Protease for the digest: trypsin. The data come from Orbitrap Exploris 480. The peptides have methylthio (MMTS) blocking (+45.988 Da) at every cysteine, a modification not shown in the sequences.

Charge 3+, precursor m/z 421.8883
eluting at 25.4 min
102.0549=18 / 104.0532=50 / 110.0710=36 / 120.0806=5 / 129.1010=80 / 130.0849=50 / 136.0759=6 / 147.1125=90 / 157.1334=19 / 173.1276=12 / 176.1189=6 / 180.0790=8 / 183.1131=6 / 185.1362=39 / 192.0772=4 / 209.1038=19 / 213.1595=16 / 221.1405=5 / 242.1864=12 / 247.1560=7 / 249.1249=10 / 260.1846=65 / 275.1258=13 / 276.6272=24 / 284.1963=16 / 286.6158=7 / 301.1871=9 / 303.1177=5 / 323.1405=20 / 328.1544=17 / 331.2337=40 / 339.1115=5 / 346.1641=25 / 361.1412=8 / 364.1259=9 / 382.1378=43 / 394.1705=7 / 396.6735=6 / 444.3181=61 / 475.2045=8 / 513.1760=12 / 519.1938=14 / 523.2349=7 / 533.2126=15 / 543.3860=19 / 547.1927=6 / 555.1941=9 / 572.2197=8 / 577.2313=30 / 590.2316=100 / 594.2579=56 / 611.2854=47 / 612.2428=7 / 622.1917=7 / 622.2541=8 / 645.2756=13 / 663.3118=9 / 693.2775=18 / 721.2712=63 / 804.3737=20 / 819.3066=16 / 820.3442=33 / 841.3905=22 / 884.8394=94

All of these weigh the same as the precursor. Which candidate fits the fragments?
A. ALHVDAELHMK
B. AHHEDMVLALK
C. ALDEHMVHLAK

The answer is B. Matching b and y ions: 1 for A, 11 for B and 2 for C.

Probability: 99%
Annotated peaks:
102.0549 → imm E
104.0532 → imm M
110.0710 → imm H
129.1010 → y1-H2O
130.0849 → y1-NH3
147.1125 → y1
209.1038 → b2
213.1595 → internal VL
242.1864 → y2-H2O
275.1258 → internal HH
284.1963 → internal VLA
286.6158 → b5-H2O^2
328.1544 → b3-H2O
331.2337 → y3
346.1641 → b3
361.1412 → b6^2
364.1259 → internal HED-H2O
382.1378 → internal HED
444.3181 → y4
475.2045 → b4
513.1760 → internal HEDM
519.1938 → internal HHED
543.3860 → y5
572.2197 → b5-H2O
590.2316 → b5
693.2775 → a6
721.2712 → b6
820.3442 → b7